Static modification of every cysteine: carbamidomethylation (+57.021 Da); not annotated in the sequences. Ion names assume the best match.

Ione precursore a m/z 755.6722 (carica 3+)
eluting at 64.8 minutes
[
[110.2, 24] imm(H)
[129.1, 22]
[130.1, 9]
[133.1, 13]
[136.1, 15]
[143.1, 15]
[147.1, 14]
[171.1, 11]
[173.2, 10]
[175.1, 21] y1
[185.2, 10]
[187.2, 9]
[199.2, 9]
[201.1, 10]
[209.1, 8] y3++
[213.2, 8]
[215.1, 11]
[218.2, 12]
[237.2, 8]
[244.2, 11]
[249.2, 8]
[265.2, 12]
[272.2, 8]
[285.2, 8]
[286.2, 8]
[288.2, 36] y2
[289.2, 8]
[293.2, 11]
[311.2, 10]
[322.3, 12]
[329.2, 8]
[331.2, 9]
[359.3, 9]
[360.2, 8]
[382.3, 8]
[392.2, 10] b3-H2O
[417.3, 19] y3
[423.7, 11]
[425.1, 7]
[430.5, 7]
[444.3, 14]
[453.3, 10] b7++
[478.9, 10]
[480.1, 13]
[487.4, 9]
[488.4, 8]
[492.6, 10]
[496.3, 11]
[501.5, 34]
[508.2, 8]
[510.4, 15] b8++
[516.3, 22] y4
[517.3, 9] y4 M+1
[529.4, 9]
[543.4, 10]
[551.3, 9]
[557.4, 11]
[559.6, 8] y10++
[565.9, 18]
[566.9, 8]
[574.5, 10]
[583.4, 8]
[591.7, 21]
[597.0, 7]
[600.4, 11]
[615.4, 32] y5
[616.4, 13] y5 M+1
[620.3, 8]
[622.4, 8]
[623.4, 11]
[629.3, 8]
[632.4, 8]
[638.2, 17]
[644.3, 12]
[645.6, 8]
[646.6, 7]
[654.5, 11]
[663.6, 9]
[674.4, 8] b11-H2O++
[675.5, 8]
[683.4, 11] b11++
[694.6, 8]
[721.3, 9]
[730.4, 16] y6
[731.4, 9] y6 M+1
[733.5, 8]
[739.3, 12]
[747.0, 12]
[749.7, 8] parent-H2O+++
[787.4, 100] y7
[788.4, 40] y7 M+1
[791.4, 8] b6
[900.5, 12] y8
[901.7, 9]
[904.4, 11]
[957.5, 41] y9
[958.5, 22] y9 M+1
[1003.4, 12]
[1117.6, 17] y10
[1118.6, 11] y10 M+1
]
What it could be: {"[Acetyl]-MHVHDENNECGIGDVVEIR": "toss-up"}

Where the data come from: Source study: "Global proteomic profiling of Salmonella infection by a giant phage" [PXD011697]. Sample origin: Salmonella phage SPN3US. Sample conditions: material: cells; medium: M9CA medium with glucose. Protease for the digest: trypsin. Spectra from Orbitrap Fusion Lumos. Fragment masses are of low resolution, good to about 0.5 m/z.